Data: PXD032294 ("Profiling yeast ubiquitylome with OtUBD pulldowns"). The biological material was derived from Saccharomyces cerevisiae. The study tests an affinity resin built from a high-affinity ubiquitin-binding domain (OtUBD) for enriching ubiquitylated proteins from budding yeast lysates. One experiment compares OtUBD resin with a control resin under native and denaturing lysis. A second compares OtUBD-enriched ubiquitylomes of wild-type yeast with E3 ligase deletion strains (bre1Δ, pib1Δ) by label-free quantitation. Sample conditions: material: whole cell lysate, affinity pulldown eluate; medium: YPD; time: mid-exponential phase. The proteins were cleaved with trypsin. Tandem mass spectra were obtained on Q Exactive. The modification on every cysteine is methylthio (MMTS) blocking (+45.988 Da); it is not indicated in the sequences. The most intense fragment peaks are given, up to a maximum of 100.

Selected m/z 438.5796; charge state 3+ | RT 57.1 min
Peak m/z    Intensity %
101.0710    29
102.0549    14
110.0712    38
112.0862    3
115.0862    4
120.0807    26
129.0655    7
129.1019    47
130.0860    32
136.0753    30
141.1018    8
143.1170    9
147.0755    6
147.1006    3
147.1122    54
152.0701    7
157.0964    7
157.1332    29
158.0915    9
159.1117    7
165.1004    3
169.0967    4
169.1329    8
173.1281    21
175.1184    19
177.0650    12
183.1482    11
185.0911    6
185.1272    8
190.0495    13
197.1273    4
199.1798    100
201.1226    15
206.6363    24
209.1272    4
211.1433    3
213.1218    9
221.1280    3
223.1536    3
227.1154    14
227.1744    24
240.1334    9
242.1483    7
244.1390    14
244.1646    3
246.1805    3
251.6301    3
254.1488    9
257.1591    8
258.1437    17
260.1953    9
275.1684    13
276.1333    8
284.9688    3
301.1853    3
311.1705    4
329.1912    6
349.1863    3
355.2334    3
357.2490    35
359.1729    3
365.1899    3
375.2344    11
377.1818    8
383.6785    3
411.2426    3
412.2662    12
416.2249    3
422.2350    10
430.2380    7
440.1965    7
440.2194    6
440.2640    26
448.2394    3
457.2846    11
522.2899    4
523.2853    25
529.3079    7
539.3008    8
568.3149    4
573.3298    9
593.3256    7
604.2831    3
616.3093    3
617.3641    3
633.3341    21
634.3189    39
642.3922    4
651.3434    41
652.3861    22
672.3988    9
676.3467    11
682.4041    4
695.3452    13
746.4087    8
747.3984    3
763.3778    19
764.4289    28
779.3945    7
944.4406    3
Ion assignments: 147.1122 -> y1, 260.1953 -> y2, 357.2490 -> y3, 617.3641 -> y5, 746.4087 -> y6, 244.1390 -> b2, 440.2640 -> b4, 568.3149 -> b5, 349.1863 -> b6^2, 129.1019 -> y1-18, 130.0860 -> y1-17, 365.1899 -> y6-17^2, 227.1154 -> b2-17, 412.2662 -> a4, 101.0710 -> imm. Q, 102.0549 -> imm. E, 112.0862 -> imm. R-17
Proposed sequence: SRPVQEM(+15.99)IPLK
Conf.: very high
Modifications: oxidation on M7
Elemental formula: C57H100N16O17S
Monoisotopic mass: 1312.7173 Da
Intensity explained: 25%
Cleavages seen: 7 of 10
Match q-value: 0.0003
Source protein: General negative regulator of transcription subunit 1 (CDC39, P25655)
Protein positions: 755-765
Taxon: Saccharomyces cerevisiae